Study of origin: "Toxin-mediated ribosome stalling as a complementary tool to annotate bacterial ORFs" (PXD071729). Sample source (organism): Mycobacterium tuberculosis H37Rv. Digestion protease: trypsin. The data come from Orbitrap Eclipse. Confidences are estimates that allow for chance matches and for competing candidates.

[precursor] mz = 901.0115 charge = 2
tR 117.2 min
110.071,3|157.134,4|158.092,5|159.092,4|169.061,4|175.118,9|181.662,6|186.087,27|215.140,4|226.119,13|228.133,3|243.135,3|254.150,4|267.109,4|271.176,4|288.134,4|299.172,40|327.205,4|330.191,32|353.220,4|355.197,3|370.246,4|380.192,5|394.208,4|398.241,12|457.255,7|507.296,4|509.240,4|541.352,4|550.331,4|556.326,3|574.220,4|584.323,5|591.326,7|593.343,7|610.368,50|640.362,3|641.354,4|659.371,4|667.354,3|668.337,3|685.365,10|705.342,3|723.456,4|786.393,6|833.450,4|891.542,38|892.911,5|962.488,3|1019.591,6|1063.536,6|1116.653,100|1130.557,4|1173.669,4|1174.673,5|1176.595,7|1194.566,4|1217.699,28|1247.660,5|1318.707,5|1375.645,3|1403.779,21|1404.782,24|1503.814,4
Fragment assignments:
| m/z | ion |
|---|---|
| 1116.653 | y(10) |
| 610.368 | y(5) |
| 299.172 | b(3) |
| 891.542 | y(8) |
| 1217.699 | y(11) |
| 186.087 | b(2) |
| 1404.782 | y(12) isotope |
| 1403.779 | y(12) |
| 226.119 | int PQ |
| 398.241 | b(4) |
| 685.365 | b(6) |
| 175.118 | y(1) |
| 593.343 | y(5)-17 |
| 1019.591 | y(9) |
| 584.323 | b(5) |
| 158.092 | a(2) |
| 159.092 | imm W |
| 394.208 | int PQPA |
| 370.246 | a(4) |
| 723.456 | y(6) |
| 169.061 | b(2)-17 |
| 507.296 | int PQPAL |
| 288.134 | int WT |
| 271.176 | a(3) |
| 327.205 | int NLV |
| 667.354 | b(6)-18 |
| 556.326 | a(5) |
| 228.133 | int NL |
| 668.337 | b(6)-17 |
Assignment: ANLVWTPQPALPPQLR [very high, 99%]
Chemical formula: C84H133N23O21
Precursor mass error: +2.1 ppm
Matched intensity: 71%
Bonds covered: 10 of 15
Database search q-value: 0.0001
Protein's organism: Mycobacterium tuberculosis
Measured neutral mass: 1800.008 Da
Order not fixed by the main ion series: A1-N2, P9-A10, P12-L15